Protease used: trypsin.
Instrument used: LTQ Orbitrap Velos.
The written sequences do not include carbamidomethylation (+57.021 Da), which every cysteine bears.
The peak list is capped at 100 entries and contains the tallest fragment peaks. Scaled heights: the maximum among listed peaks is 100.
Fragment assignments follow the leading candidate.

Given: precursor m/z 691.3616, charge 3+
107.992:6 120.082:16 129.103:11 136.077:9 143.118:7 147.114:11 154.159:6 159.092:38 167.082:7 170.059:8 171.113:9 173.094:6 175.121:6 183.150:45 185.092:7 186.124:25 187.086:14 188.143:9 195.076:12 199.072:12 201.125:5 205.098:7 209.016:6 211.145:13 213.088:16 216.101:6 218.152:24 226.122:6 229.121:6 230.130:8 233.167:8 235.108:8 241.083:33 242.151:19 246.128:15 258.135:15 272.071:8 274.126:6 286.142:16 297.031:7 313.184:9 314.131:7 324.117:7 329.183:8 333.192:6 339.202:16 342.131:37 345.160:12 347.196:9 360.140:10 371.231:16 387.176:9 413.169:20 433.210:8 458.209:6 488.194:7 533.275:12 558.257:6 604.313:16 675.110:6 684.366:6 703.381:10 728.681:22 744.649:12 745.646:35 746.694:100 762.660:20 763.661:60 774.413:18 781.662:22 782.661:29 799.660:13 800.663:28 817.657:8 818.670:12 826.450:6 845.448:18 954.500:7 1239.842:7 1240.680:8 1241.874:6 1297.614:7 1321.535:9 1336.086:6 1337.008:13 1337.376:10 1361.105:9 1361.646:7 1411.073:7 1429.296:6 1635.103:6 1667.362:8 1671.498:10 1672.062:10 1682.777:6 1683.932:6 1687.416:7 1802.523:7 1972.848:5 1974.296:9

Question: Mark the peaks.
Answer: 159.092 [imm W] | 342.131 [b3-H2O] | 241.083 [b2-H2O] | 218.152 [y2] | 413.169 [b4-H2O] | 242.151 [int(AAV)] | 774.413 [y7] | 845.448 [y8] | 339.202 [int(PIQ)] | 604.313 [y5] | 258.135 [y4-H2O^2+] | 345.160 [int(CLA)] | 533.275 [y4] | 129.103 [y1-H2O] | 147.114 [y1] | 703.381 [y6] | 360.140 [b3] | 347.196 [y3] | 329.183 [y3-H2O] | 954.500 [b9] | 488.194 [b5] | 458.209 [int(AWEA)] | 826.450 [b8] | 201.125 [y2-NH3]

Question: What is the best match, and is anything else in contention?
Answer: (+42.01)-SETAGKPIQCLAAVAWEAK
Conf.: near certain, 99%